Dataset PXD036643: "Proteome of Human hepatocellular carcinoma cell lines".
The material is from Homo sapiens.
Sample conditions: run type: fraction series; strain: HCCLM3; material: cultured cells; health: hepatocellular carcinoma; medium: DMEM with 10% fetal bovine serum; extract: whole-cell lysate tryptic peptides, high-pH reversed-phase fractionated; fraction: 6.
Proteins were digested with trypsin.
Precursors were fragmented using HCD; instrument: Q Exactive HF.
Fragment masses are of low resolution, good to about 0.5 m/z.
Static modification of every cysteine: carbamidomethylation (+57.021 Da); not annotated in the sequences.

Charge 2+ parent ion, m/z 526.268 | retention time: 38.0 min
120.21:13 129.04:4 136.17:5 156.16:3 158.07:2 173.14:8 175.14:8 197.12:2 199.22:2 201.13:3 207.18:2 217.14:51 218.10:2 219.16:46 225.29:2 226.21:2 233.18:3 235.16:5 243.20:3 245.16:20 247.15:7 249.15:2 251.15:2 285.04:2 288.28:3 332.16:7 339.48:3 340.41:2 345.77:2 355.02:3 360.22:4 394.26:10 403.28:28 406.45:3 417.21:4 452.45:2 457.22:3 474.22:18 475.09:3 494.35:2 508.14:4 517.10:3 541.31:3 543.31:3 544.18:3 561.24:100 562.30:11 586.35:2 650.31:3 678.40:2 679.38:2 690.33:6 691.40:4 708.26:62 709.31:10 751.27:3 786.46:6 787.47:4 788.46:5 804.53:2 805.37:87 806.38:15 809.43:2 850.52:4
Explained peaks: y1 +R = 175.14, y3 +GQ = 360.22, y4 +G = 417.21, y5 +G = 474.22, y6 +S = 561.24, y7 +F = 708.26, y8 +P = 805.37, y8++ = 403.28, b2 +FV = 247.15, y1-NH3 = 158.07, y5-NH3 = 457.22, y6-H2O = 543.31, y7-H2O = 690.33, y8-H2O++ = 394.26, a2 = 219.16, y5 13C = 475.09, y6 13C = 562.30, y7-H2O 13C = 691.40, y7 13C = 709.31, y8 13C = 806.38
Match: FVPFSGGGQR (99%)
Calculated mass: 1050.5247 Da
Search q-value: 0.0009
Measured neutral mass: 1050.521 Da